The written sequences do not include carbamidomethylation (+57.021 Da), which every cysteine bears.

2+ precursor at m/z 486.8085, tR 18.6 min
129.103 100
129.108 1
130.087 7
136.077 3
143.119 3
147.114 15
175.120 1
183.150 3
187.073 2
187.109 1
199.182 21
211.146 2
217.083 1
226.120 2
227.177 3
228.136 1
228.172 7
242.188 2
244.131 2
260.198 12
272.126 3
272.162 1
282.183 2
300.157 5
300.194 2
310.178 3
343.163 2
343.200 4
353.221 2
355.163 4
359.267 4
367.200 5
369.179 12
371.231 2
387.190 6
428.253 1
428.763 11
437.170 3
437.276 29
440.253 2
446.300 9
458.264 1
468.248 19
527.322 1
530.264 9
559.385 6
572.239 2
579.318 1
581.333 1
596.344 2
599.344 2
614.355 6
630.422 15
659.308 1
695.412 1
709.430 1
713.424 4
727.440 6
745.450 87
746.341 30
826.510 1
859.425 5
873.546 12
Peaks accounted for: y(1) at 147.114; y(2) at 260.198; y(3) at 359.267; y(4) at 446.300; y(5) at 559.385; y(6) at 630.422; y(7) at 745.450; y(8) at 873.546; y(8)++ at 437.276; b(2) at 228.172; b(3) at 343.200; b(5) at 527.322; b(6) at 614.355; b(7) at 713.424; b(8) at 826.510; y(1)-H2O at 129.103; y(1)-NH3 at 130.087; y(2)-H2O at 242.188; y(7)-H2O at 727.440; y(8)-NH3++ at 428.763; b(2)-NH3 at 211.146; b(6)-H2O at 596.344; b(7)-H2O at 695.412; int(DA) at 187.073; int(SV) at 187.109; int(KD) at 244.131; int(ALS) at 272.162; int(LSV-H2O) at 282.183; int(DAL) at 300.157; int(LSV) at 300.194; int(ALSV) at 371.231; int(DALS) at 387.190; int(KDAL) at 428.253
Best candidate: VKDALSVIK, probability 0.99
Modified residues: none
Chemical formula: C44H81N11O13
Error: +0.9 ppm
Matched intensity: 71%
Protein: Putative ABC-type transport system (ATPase component) (KsCSTR_20420, Q1Q2T1)
Order not fixed by the main ion series: none
Probably co-isolated: LISEYGYK, charge 2, m/z 486.76; its peaks: b(2) at 227.177; y(2) at 310.178; y(3) at 367.200; y(4) at 530.264; y(5) at 659.308; y(6) at 746.341; y(7) at 859.425

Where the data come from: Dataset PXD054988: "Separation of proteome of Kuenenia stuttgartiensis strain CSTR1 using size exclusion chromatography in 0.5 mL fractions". The sample is from Candidatus Kuenenia stuttgartensis. Cell extract of the anammox bacterium Kuenenia stuttgartiensis strain CSTR1 was separated by size exclusion chromatography into 0.5 mL fractions. Each fraction and the crude extract were analysed by shotgun proteomics to map protein elution profiles. French press lysis, SEC (Superdex 200, 100 mM ammonium bicarbonate), GAPDH internal standard, DTT/IAA, trypsin digestion, C18 desalting, nano-LC-MS/MS on Orbitrap Fusion, 60 min gradient. Sample details: run type: fraction series; strain: CSTR1; material: cell extract; extract: size exclusion fraction F3 (0.5 mL); fraction: F3. Digestion: trypsin. Which instrument and fragmentation? Orbitrap Fusion and HCD.